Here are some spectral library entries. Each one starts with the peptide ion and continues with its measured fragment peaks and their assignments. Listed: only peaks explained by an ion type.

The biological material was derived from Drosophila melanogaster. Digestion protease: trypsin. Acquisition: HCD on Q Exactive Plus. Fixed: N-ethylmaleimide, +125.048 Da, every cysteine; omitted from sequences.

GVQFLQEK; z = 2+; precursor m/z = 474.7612
792.424/14.1% [y6]
775.400/12.6% [y6-NH3]
774.416/4.2% [y6-H2O]
664.367/18.1% [y5]
517.300/10.2% [y4]
404.215/5.4% [y3]
387.711/25.2% [y6-H2O 2+]
387.188/4.1% [y3-NH3]
386.204/6.0% [y3-H2O]
285.156/6.9% [b3]
276.155/12.0% [y2]
258.145/10.0% [y2-H2O]
258.108/3.5% [internal QE]
242.150/4.1% [internal LQ]
228.134/2.8% [internal VQ]
157.097/23.1% [b2]
147.113/21.1% [y1]
130.087/7.0% [y1-NH3]
129.102/93.0% [a2]
120.081/28.1% [F immonium]
102.055/16.4% [E immonium]
101.071/32.3% [Q immonium]
86.097/100.0% [L/I immonium]
84.081/20.6% [K-NH3 immonium]
84.045/16.1% [E-H2O immonium]
72.082/48.1% [V immonium]
Match confidence: 99%